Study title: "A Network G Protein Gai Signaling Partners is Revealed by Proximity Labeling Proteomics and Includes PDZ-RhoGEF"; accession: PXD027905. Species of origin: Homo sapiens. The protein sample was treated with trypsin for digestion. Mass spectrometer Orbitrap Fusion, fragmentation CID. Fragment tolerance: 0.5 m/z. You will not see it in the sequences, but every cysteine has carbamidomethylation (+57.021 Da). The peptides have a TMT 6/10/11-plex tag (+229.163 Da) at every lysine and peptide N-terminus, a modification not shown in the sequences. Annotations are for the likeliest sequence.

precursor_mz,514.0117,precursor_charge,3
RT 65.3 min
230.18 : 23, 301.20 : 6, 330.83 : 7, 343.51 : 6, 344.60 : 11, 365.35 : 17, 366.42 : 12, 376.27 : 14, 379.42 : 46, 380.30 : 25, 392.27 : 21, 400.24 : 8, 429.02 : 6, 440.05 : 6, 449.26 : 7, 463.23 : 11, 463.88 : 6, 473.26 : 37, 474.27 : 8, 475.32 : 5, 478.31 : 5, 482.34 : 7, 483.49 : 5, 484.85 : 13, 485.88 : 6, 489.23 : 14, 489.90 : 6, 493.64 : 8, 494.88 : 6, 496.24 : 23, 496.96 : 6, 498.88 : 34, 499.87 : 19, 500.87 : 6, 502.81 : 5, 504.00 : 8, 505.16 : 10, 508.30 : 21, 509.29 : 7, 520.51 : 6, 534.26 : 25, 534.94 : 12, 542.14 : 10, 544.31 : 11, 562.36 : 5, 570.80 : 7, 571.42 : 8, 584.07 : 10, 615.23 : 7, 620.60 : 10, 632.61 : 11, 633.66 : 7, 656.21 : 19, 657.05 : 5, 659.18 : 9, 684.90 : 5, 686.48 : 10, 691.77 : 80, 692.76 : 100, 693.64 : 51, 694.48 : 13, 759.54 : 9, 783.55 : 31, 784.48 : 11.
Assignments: 376.27: y1 +K, 473.26: y2 +P, 544.31: y3 +A, 615.23: y4 +A, 686.48: y5 +A, 783.55: y6 +P, 392.27: y6 2+, 570.80: y7 2+ +K, 620.60: y8 2+ +V, 301.20: b1 +A, 400.24: b2 +V, 379.42: b3 2+ +K, 463.23: b5 2+ +PA, 498.88: b6 2+ +A, 534.26: b7 2+ +A, 508.30: precursor-H2O 3+, 474.27: y2 isotope, 784.48: y6 isotope
Matches: {"AVKPAAAPK": "99%"}
Molecular formula: C63[13C]12H129N14[15N]3O16
Theoretical neutral mass: 1539.0117 Da
Precursor mass error: +1.0 ppm
Matched intensity: 33%
Cleavages seen: 8 of 8
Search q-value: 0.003
Observed mass: 1539.013 Da
Order not fixed by the main ion series: none